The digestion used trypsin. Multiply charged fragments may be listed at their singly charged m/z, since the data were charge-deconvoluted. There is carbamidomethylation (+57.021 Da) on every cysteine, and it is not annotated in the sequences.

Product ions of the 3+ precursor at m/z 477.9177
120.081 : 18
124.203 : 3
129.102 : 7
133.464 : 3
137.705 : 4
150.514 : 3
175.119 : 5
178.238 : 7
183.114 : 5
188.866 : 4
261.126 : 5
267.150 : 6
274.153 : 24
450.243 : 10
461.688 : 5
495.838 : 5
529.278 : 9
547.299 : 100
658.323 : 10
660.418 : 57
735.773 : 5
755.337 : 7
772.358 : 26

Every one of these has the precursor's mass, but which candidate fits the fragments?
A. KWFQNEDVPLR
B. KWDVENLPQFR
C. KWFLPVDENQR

Answer: B

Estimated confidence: 99%
Interpreted peaks:
175.12 y1
450.24 y3
547.30 y4
274.15 y4 2+
529.28 b4
658.32 b5
772.36 b6
755.34 b6-NH3
120.08 imm F